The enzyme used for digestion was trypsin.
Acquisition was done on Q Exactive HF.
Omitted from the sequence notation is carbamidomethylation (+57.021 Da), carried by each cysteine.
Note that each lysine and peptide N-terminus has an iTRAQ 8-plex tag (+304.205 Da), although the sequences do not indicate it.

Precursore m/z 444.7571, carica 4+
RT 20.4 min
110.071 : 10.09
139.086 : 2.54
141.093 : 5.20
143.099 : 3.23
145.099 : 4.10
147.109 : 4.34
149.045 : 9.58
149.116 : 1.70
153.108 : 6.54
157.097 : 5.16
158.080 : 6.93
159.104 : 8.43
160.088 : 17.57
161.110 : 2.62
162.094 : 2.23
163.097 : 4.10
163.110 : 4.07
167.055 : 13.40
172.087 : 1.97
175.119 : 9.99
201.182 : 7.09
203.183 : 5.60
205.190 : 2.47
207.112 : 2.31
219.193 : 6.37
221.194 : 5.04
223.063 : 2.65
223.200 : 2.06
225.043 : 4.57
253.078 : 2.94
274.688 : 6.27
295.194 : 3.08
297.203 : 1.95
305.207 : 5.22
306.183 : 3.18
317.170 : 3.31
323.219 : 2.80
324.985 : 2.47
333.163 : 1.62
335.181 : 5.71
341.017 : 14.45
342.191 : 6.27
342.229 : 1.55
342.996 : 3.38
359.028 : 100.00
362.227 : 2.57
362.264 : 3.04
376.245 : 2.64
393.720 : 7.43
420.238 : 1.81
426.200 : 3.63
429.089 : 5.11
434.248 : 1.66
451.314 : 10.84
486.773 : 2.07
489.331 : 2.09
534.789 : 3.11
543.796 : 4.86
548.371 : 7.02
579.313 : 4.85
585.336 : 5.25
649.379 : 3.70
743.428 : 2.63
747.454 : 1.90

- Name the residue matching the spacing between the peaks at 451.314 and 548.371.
  The separation is 97.057, consistent with proline (P) at residue mass 97.053.

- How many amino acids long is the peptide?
  12 residues long.

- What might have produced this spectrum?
  GTSVHVSNAAPK (confidence 0.90)

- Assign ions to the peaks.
  immonium H (110.071), y2++ (274.688), b1+ (362.227), b5++ (393.720), b6-H2O++ (434.248), y1+ (451.314), b7++ (486.773), b8-H2O++ (534.789), b8++ (543.796), y2+ (548.371), b9++ (579.313), b4+ (649.379)

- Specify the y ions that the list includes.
  y1 and y2.

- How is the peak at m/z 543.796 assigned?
  The ion at m/z 543.796 is b8++, corresponding to the first 8 residues (GTSVHVSN), charge 2+.

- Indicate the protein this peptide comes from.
  TAR DNA-binding protein 43 (C7M84_000297, A0A423TX11), residues 255 to 266; number of other genes with the same peptide: 1.